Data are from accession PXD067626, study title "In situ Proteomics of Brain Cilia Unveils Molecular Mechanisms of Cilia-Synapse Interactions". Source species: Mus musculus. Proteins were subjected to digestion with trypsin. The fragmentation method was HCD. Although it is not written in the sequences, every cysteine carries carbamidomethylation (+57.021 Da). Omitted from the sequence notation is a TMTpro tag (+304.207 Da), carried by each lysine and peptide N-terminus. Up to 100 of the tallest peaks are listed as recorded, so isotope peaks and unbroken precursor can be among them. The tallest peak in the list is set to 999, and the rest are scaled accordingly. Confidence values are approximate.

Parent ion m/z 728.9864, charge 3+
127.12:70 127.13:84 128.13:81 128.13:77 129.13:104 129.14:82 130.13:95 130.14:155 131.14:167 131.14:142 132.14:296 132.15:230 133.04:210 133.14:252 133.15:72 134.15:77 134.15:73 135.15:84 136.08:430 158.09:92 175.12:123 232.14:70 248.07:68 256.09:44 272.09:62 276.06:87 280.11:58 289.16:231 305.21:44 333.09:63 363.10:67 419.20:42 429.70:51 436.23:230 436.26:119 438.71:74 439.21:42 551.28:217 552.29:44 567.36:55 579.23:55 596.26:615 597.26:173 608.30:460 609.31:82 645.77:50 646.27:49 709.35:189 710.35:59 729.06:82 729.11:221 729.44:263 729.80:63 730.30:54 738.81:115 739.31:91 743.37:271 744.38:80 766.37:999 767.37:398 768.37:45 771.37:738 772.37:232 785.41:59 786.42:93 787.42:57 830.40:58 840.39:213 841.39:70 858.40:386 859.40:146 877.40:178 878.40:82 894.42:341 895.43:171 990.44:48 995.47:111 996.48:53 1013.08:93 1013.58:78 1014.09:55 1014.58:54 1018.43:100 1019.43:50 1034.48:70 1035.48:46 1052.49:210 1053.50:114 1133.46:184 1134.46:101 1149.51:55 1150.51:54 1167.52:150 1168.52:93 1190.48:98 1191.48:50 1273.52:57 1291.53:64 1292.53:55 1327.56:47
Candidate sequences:
- MDGYSCDGTQGICFGGR (0.99)
Mods: only the fixed ones
Elemental formula: C83[13C]7H138N24[15N]2O31S3
Theoretical neutral mass: 2183.9359 Da
Backbone bonds with an ion: 16 of 16
Protein match: Disintegrin and metalloproteinase domain-containing protein 22 (Adam22, Q9R1V6)
Location: 528-544
Order not shown by the fragments: none
Fragment annotation: y1 +R = 175.12; y2 +G = 232.14; y3 +G = 289.16; y4 +F = 436.23; y5 +C = 596.26; y6 +I = 709.35; y7 +G = 766.37; y8 +Q = 894.42; y9 +T = 995.47; y10 +G = 1052.49; y11 +D = 1167.52; y12 +C = 1327.56; b1 +M = 436.26; b2 +D = 551.28; b3 +G = 608.30; b4 +Y = 771.37; b5 +S = 858.40; b6 +C = 1018.43; b7 +D = 1133.46; b8 +G = 1190.48; b9 +T = 1291.53; y1-NH3 = 158.09; y4-NH3 = 419.20; y5-NH3 = 579.23; y8-NH3 = 877.40; y10-H2O = 1034.48; y11-H2O = 1149.51; b5-H2O = 840.39; b9-H2O = 1273.52; a4 = 743.37; a5 = 830.40; a6 = 990.44; int SC = 248.07; int CD = 276.06; int CDG = 333.09; int SCD = 363.10; imm(C(cam)) = 133.04; imm(Y) = 136.08; intact tag = 305.21; reporter = 127.12; reporter = 127.13; reporter = 128.13; reporter = 128.13; reporter = 129.13; reporter = 129.14; reporter = 130.13; reporter = 130.14; reporter = 131.14; reporter = 131.14; reporter = 132.14; reporter = 132.15; reporter = 133.14; reporter = 133.15; reporter = 134.15; reporter = 134.15; reporter = 135.15; b2 13C = 552.29; y5 13C = 597.26; b3 13C = 609.31; y6 13C = 710.35; a4 13C = 744.38; y7 13C = 767.37; y7 13C2 = 768.37; b4 13C = 772.37; b5-H2O 13C = 841.39; b5 13C = 859.40; y8-NH3 13C = 878.40; y8 13C = 895.43; y9 13C = 996.48; b6 13C = 1019.43; y10 13C = 1053.50; b7 13C = 1134.46; y11-H2O 13C = 1150.51; y11 13C = 1168.52; b8 13C = 1191.48; b9 13C = 1292.53